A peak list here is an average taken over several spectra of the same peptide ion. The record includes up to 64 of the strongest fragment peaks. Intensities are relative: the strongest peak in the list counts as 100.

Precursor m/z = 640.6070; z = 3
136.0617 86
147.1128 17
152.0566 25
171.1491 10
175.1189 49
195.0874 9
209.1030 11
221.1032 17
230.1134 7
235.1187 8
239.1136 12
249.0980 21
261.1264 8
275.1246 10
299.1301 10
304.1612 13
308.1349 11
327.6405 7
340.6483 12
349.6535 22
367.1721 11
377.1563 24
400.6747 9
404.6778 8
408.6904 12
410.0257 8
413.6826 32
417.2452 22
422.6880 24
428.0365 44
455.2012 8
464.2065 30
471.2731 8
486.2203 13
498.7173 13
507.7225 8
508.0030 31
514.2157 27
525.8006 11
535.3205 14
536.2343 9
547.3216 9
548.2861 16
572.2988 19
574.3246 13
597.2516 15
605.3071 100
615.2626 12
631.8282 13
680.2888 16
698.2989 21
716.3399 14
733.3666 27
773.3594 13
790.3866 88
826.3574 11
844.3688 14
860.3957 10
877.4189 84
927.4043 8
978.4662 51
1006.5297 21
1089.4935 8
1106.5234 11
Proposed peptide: (ac)-SHQH(ph)TTQTSGQGMLER
Certainty: 99%
PTMs: acetylation on the N-terminus and phosphorylation on H4; Molecular formula: C73H119N26O31PS; Calculated monoisotopic mass: 1918.7993 Da; Intensity explained: 43%; Source protein: Adenine permease AdeP (adeP, P31466); Residues: 2-17; Protein's organism: Escherichia coli; Order not shown by the fragments: S1-T6
Ions assigned: [(175.1189, "y1"), (230.1134, "int TQ"), (239.1136, "a2"), (249.0980, "b2-H2O"), (304.1612, "y2"), (377.1563, "b3-H2O"), (417.2452, "y3"), (548.2861, "y4"), (605.3071, "y5"), (716.3399, "y6-NH3"), (733.3666, "y6"), (773.3594, "y7-NH3"), (790.3866, "y7"), (860.3957, "y8-NH3"), (877.4189, "y8"), (978.4662, "y9"), (1089.4935, "y10-NH3"), (1106.5234, "y10")]

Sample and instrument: The sample comes from Escherichia coli. The spectra were recorded with HCD fragmentation.